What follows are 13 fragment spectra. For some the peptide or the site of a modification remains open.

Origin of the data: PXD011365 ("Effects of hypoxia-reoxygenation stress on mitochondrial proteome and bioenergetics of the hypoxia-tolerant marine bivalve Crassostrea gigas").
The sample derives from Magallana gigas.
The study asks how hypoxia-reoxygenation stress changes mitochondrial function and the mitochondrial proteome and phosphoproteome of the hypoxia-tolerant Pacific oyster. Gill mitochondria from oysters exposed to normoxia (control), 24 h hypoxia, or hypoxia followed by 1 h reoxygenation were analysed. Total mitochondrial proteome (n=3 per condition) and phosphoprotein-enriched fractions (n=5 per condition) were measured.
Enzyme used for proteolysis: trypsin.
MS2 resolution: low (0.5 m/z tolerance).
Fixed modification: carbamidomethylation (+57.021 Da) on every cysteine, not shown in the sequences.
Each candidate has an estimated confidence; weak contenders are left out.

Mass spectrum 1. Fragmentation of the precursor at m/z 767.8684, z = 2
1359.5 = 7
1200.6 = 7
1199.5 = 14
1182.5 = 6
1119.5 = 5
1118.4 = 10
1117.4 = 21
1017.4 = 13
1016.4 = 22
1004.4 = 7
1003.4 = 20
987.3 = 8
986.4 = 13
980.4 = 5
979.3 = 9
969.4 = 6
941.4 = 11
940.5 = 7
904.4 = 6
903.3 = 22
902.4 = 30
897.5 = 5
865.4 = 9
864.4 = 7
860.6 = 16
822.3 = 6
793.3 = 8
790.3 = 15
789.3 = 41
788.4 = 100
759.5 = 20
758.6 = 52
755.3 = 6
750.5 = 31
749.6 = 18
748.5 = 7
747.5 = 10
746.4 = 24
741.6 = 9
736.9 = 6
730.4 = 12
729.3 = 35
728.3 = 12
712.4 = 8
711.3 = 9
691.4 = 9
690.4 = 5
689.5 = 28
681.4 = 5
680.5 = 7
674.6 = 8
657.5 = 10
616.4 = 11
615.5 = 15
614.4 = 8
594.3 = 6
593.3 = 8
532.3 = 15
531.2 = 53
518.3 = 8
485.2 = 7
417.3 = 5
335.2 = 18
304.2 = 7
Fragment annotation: no ion series assigned
Candidate peptides: unidentified

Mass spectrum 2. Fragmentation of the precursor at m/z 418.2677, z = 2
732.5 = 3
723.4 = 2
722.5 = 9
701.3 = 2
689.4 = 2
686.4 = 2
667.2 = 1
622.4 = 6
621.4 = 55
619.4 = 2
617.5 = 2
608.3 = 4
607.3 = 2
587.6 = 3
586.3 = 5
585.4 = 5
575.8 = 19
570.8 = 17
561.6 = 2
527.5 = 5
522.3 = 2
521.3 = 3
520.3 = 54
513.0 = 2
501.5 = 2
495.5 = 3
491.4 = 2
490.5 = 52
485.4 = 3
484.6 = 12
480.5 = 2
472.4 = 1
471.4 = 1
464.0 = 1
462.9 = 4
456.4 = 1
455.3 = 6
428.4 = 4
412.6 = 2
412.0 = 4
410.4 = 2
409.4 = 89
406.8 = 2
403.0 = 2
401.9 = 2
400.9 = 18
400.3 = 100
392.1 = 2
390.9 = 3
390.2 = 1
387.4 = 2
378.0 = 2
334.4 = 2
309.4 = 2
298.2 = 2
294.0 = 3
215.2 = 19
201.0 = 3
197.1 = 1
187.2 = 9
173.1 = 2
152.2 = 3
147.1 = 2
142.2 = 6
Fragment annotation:
mz,ion
520.3,y4
621.4,y5
722.5,y6
215.2,b2
689.4,b6
298.2,b3-H2O
187.2,a2
409.4,precursor-H2O^2+
521.3,y4 isotope
622.4,y5 isotope
723.4,y6 isotope
Candidate peptides: {"LTTFILK": 0.85}
Modifications: none; Chemical formula: C41H70N8O10; Calculated monoisotopic mass: 834.5215 Da; Share of listed intensity explained: 43%; Residues the ladder does not order: F4-L6

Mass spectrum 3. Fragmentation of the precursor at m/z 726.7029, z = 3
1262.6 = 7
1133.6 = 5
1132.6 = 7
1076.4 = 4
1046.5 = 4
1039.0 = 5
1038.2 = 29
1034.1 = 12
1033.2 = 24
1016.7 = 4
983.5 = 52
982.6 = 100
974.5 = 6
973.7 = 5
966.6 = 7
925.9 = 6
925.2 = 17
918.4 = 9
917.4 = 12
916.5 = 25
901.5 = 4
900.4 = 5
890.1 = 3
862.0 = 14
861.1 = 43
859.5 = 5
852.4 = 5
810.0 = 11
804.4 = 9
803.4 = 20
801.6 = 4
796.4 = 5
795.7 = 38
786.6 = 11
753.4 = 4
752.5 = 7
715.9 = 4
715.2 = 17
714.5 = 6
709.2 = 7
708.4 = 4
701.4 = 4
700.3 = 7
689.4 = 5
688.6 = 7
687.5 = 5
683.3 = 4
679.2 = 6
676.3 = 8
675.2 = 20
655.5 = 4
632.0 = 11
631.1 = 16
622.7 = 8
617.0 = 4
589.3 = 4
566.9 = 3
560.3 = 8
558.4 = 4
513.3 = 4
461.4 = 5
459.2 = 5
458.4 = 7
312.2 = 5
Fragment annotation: no ion series assigned
Candidate peptides: unknown

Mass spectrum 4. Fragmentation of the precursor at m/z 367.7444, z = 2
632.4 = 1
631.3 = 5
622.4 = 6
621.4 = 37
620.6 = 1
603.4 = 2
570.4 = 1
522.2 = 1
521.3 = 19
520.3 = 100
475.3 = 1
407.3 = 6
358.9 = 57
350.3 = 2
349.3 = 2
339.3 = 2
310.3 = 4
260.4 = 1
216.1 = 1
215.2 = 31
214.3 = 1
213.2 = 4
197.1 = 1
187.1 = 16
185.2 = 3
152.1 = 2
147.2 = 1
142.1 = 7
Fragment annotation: no ion series assigned
Candidate peptides: no confident match

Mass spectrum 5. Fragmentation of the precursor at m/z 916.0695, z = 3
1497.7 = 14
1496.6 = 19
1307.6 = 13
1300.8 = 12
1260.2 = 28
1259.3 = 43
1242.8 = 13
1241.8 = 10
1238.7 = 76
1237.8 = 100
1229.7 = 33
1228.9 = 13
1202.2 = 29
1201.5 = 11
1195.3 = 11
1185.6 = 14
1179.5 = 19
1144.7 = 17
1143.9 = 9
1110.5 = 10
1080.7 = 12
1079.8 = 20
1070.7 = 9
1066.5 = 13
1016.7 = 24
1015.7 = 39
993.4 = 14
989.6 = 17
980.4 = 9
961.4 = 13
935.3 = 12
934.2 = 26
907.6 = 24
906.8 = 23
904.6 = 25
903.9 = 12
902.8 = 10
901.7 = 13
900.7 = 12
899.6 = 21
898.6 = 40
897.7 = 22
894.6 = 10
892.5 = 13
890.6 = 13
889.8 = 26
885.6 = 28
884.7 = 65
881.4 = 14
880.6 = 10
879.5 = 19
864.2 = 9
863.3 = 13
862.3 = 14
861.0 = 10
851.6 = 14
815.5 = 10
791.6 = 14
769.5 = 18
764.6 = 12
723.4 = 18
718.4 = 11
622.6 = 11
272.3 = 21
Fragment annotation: no ion series assigned
Candidate peptides: none found

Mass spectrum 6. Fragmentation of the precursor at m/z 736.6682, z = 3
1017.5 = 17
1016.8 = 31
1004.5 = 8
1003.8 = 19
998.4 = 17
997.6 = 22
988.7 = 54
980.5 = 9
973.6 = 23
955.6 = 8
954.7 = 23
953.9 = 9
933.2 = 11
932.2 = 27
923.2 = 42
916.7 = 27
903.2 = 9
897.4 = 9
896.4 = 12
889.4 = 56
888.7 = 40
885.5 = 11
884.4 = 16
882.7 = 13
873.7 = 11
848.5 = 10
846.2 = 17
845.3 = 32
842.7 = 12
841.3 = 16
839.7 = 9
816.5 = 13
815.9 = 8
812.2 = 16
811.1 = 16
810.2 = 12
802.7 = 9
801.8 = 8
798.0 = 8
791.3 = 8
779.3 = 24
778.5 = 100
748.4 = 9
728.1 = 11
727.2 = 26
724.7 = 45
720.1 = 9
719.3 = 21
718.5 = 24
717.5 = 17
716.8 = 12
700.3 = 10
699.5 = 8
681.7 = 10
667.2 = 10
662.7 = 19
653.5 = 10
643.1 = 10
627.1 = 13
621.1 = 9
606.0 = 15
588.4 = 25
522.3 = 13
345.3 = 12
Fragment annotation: no ion series assigned
Candidate peptides: no peptide assigned

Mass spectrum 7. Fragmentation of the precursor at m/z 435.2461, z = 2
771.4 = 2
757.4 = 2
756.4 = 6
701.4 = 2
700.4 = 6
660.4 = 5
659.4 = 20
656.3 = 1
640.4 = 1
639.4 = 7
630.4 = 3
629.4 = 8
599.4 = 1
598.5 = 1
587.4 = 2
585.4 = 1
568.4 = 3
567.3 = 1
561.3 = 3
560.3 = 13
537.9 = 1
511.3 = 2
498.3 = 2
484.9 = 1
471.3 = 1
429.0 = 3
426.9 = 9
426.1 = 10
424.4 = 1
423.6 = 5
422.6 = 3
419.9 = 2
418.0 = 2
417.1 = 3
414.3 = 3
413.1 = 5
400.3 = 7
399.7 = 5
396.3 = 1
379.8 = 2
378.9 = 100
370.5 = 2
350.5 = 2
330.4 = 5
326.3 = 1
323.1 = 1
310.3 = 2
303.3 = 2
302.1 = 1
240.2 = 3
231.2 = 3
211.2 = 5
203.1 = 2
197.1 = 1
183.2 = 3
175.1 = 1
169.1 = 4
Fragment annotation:
mz,ion
560.3,y4
659.4,y5
330.4,y5^2+
756.4,y6
378.9,y6^2+
211.2,b2
183.2,a2
426.1,precursor-H2O^2+
561.3,y4 isotope
660.4,y5 isotope
757.4,y6 isotope
Candidate peptides: {"LPVEQQR": 0.80}

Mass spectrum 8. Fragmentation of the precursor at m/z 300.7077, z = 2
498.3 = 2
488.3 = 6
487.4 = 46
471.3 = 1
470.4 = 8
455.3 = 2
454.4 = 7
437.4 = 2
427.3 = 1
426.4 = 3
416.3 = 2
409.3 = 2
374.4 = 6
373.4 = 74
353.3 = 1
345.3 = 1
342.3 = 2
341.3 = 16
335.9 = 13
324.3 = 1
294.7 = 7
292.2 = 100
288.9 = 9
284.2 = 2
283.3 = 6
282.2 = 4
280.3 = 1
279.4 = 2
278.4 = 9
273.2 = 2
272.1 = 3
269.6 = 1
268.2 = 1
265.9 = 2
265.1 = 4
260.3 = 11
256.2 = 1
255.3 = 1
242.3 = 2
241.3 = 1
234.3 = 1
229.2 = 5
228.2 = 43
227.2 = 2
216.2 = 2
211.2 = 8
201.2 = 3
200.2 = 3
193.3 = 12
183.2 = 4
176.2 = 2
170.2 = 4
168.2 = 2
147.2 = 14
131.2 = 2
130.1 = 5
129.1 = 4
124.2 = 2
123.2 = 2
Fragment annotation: no ion series assigned
Candidate peptides: unknown

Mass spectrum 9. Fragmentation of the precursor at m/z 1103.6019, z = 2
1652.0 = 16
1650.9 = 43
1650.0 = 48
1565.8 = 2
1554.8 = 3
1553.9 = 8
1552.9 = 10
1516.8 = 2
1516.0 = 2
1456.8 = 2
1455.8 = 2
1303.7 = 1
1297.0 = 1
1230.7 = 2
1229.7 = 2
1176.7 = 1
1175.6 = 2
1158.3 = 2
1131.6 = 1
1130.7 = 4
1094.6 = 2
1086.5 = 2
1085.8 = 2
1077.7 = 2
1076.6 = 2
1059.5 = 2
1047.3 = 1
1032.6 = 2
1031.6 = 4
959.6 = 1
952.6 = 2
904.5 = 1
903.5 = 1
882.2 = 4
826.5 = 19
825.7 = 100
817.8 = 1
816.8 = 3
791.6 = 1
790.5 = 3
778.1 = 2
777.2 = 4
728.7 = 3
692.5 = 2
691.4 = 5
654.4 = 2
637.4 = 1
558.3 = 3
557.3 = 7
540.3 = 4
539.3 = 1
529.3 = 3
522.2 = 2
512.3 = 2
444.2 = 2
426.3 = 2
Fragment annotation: no ion series assigned
Candidate peptides: not identified

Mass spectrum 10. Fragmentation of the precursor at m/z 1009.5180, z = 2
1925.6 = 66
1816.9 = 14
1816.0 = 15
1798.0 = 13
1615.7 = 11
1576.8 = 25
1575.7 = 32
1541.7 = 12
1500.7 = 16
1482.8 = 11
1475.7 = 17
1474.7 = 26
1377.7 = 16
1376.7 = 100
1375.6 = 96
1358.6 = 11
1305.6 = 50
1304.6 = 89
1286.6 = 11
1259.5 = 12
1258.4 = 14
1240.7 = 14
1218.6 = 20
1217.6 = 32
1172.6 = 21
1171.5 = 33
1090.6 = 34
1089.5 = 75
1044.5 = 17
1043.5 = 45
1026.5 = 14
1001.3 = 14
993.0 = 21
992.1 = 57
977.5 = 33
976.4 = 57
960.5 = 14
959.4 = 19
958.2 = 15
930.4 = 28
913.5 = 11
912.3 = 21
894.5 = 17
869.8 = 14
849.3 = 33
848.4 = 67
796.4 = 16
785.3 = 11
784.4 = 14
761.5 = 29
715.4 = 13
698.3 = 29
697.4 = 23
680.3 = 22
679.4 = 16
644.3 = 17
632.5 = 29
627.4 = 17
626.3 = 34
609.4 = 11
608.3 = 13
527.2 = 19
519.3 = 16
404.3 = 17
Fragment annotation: no ion series assigned
Candidate peptides: unassigned

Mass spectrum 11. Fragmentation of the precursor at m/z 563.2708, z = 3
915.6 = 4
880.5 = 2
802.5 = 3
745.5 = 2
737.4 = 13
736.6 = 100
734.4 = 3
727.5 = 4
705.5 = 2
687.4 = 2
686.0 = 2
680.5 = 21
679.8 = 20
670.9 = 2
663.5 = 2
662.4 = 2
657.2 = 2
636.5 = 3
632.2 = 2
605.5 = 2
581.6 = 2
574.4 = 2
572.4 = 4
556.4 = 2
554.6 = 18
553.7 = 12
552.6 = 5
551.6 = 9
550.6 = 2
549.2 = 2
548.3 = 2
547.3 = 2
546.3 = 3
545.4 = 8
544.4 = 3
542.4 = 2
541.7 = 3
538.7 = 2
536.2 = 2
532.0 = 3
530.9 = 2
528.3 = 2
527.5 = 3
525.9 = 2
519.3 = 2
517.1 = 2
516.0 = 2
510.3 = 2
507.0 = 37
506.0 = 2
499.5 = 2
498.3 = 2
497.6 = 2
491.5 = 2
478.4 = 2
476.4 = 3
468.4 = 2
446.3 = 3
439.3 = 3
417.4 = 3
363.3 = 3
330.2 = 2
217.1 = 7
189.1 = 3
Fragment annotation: no ion series assigned
Candidate peptides: none found

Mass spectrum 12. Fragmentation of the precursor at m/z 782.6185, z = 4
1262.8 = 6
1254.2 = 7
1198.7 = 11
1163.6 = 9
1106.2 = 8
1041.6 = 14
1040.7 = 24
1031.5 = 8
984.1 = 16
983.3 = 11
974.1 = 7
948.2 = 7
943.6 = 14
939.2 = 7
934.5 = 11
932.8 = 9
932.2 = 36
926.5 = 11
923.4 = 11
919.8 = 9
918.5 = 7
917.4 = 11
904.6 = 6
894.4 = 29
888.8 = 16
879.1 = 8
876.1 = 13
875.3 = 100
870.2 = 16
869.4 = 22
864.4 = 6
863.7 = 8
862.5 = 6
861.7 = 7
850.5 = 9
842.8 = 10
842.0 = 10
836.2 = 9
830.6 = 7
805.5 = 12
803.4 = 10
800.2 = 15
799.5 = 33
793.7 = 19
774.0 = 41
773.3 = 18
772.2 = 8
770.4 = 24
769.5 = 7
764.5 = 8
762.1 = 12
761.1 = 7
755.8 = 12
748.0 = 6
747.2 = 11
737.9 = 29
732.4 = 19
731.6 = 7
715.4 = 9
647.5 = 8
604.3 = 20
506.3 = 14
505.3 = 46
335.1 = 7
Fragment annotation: no ion series assigned
Candidate peptides: none found

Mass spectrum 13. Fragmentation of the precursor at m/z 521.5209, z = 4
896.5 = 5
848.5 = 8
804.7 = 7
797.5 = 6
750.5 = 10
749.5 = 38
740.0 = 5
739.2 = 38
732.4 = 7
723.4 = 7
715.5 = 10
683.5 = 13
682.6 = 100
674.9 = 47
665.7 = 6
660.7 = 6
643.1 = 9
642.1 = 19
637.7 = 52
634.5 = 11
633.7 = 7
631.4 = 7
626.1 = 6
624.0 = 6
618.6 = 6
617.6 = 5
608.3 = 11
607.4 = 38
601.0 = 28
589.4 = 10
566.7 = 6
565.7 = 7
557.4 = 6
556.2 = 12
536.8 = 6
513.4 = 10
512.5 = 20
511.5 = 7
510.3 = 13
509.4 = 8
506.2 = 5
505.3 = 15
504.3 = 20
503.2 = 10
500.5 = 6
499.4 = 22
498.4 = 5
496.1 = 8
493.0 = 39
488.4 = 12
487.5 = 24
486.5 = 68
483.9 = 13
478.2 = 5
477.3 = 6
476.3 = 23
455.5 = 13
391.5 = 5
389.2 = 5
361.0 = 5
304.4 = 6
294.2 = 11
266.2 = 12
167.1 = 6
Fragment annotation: no ion series assigned
Candidate peptides: no peptide assigned